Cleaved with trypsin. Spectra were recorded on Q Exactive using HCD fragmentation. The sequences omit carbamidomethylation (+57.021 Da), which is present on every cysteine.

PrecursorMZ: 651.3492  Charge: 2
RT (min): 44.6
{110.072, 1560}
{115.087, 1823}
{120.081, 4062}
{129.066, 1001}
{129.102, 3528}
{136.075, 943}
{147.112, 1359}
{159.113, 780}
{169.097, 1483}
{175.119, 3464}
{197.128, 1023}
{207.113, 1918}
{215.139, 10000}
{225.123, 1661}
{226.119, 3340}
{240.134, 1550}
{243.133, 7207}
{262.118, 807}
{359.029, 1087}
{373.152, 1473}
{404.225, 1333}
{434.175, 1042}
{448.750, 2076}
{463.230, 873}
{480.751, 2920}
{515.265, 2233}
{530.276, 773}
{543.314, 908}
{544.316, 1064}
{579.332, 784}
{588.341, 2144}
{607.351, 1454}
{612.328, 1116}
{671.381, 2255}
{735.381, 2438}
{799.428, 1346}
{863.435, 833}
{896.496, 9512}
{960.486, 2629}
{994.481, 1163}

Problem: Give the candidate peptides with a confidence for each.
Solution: ELVPQM[Oxidation]LATQR (near certain, 99%)

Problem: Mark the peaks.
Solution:
mz,ion
175.119,y1
215.139,a2
225.123,b2-H2O
243.133,b2
373.152,PQM[Oxidation] internal
404.225,y3
448.750,y8-CH4SO 2+
480.751,y8 2+
530.276,y9 2+
588.341,y5
671.381,y6-CH4SO
735.381,y6
863.435,y7
896.496,y8-CH4SO
960.486,y8